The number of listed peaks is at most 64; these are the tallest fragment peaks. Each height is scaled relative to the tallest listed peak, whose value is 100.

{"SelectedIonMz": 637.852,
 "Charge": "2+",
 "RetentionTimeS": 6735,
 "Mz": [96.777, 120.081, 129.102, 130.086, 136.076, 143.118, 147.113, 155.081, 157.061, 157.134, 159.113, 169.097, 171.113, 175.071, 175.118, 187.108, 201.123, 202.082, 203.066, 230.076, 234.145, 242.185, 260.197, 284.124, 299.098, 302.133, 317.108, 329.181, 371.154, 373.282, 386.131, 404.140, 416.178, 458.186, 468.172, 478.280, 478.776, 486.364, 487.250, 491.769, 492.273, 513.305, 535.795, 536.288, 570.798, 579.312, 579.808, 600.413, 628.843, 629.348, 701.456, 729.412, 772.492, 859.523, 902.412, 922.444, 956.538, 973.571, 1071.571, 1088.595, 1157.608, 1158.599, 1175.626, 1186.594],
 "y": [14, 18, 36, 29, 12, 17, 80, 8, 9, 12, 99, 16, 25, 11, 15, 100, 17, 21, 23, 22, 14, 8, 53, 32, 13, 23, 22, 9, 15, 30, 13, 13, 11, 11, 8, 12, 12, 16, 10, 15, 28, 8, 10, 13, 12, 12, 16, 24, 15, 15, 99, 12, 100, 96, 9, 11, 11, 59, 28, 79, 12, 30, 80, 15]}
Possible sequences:
#1 VSDNSATNLLIK	confident
Modifications: none | Theoretical neutral mass: 1273.6878 Da | Bonds covered: 11 of 11 | Order not shown by the fragments: none
Peak assignments:
147.113 → y1+
260.197 → y2+
373.282 → y3+
486.364 → y4+
600.413 → y5+
701.456 → y6+
772.492 → y7+
859.523 → y8+
973.571 → y9+
1088.595 → y10+
1175.626 → y11+
187.108 → b2+
302.133 → b3+
416.178 → b4+
129.102 → y1-H2O+
130.086 → y1-NH3+
242.185 → y2-H2O+
956.538 → y9-NH3+
478.280 → y9-H2O++
478.776 → y9-NH3++
1071.571 → y10-NH3+
535.795 → y10-H2O++
536.288 → y10-NH3++
1157.608 → y11-H2O+
1158.599 → y11-NH3+
579.312 → y11-H2O++
579.808 → y11-NH3++
169.097 → b2-H2O+
284.124 → b3-H2O+
159.113 → a2+
628.843 → p-H2O++
175.071 → internal SD-CO
202.082 → internal NS
203.066 → internal SD
230.076 → internal DN
299.098 → internal SDN-H2O
317.108 → internal SDN
329.181 → internal TNL
404.140 → internal SDNS
629.348 → p-H2O++ isotope

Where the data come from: The digestion used trypsin. The spectra come from Q Exactive, and fragmentation was by HCD.